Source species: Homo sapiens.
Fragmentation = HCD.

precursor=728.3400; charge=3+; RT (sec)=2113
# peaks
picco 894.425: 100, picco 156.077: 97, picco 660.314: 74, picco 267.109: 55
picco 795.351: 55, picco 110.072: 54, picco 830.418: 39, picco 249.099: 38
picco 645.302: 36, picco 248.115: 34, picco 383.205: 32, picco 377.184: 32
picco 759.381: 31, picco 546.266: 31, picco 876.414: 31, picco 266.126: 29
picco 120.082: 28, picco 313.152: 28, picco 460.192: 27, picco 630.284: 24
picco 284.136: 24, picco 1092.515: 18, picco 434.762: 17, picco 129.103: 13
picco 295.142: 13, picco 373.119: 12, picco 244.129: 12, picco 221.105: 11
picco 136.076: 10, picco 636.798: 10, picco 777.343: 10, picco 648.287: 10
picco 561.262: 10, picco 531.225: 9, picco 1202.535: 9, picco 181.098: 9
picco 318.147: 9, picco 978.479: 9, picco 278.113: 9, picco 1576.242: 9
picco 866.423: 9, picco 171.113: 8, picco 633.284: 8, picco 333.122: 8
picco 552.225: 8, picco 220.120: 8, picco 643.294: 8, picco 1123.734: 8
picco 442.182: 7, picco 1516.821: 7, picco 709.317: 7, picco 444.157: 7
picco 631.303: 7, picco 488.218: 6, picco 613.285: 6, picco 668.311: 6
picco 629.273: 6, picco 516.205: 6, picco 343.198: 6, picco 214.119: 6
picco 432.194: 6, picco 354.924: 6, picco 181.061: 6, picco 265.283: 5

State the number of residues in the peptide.
19 residues long.

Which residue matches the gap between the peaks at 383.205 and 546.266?
That is a gap of 163.061, so it matches tyrosine (Y) (residue mass 163.063).

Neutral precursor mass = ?
The calculation (m/z − 1.00728) × 3 returns 2181.998 Da.

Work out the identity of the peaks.
y(1) +H 156.077 | y(2) +Q 284.136 | y(3) +V 383.205 | y(4) +Y 546.266 | y(5) +N 660.314 | y(6) +V 759.381 | y(7) +A 830.418 | y(11) 2+ 645.302 | b(2) +KD 244.129 | b(6) 648.287 | b(7) +F 795.351 | b(8) +V 894.425 | b(10) +PT 1092.515 | y(2)-H2O 266.126 | y(2)-NH3 267.109 | y(5)-NH3 643.294 | y(11)-NH3 2+ 636.798 | b(3)-H2O 313.152 | b(7)-H2O 777.343 | b(8)-H2O 876.414 | a(8) 866.423 | internal AV 171.113 | internal VN 214.119 | internal NY 278.113 | internal M[Oxidation]AV 318.147 | internal NM[Oxidation]A 333.122 | internal VNY 377.184 | internal NM[Oxidation]AV 432.194 | internal PTNM[Oxidation]A 531.225 | immonium H 110.072 | immonium F 120.082 | immonium Y 136.076

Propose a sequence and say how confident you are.
KDSETSFVPTNM[Oxidation]AVNYVQH - very high, 99%

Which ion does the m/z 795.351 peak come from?
m/z 795.351: b(7), the first 7 residues (KDSETSF), charge 1+.

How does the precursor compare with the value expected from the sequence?
Referenced to the computed m/z of 728.3406, the error is -0.9 ppm.

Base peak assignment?
m/z 894.425 = b(8); the first 8 residues (KDSETSFV), charge 1+.

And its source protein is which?
Splicing factor C9orf78 (C9orf78, Q9NZ63), residues 206 to 224.